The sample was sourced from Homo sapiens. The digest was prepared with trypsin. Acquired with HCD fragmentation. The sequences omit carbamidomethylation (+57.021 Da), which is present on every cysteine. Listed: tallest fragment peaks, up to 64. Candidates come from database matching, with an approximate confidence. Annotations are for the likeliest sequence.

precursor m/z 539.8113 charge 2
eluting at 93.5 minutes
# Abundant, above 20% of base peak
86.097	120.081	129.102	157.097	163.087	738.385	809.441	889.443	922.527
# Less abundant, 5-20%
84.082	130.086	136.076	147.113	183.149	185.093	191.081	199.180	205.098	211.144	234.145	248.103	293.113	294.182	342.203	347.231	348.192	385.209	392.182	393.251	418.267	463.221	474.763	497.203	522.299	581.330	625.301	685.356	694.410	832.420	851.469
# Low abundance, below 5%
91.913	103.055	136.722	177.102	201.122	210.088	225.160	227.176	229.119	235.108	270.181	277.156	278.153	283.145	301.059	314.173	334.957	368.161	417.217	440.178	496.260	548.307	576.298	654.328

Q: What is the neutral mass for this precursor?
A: In daltons, 1077.608, from (m/z − 1.00728) × 2.

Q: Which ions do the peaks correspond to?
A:
147.113  y1
234.145  y2
347.231  y3
418.267  y4
581.330  y5
694.410  y6
809.441  y7
922.527  y8
157.097  b1
270.181  b2
385.209  b3
130.086  y1-NH3
201.122  y4-NH3++
129.102  a1
229.119  int(LD)
235.108  int(YA)
277.156  int(LY)
342.203  int(LDL)
348.192  int(LYA)
392.182  int(DLY)
463.221  int(DLYA)
84.082  immonium K-NH3
86.097  immonium L/I
136.076  immonium Y

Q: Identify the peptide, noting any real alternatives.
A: (carb)-ILDLYALSK, probability 0.99

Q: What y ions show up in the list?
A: y1, y2, y3, y4, y5, y6, y7 and y8.

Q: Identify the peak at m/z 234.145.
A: The ion observed at m/z 234.145 is y2. It represents the last 2 residues (SK), charge 1+.

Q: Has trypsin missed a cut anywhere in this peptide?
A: Count: 0.